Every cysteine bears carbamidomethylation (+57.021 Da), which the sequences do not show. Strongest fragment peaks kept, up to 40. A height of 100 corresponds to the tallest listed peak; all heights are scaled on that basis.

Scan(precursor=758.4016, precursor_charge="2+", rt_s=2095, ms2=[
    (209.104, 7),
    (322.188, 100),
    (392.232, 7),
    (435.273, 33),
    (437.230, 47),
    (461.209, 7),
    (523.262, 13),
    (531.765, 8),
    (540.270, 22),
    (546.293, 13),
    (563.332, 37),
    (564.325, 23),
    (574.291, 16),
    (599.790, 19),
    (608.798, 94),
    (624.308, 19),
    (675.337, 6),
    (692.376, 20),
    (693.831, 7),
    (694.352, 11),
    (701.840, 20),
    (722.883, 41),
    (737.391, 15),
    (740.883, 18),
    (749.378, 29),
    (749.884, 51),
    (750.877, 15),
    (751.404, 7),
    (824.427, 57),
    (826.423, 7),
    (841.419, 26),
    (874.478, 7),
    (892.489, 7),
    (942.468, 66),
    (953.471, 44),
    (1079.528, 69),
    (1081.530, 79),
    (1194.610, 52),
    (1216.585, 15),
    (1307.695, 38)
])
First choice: AHLIQESLTYANR [99%]
Mods: none | Molecular formula: C66H106N20O21 | Theoretical neutral mass: 1514.7841 Da | Precursor error: +3.0 ppm | Bonds covered: 9 of 12 | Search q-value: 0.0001 | Measured neutral mass: 1514.789 Da | Order not fixed by the main ion series: Y10-R13
Assignments: [(209.10, "b2"), (322.19, "b3"), (435.27, "b4"), (523.26, "y4"), (563.33, "b5"), (624.31, "y5"), (692.38, "b6"), (722.88, "y12 2+"), (737.39, "y6"), (749.88, "p-NH3 2+"), (824.43, "y7"), (874.48, "b8-H2O"), (892.49, "b8"), (953.47, "y8"), (1081.53, "y9"), (1194.61, "y10"), (1307.70, "y11")]

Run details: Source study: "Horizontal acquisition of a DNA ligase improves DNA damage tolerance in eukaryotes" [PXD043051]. Species of origin: Adineta vaga. Sample details: material: whole animal soluble protein extract. Proteins were cut into peptides with trypsin. Instrument for these spectra: timsTOF Pro.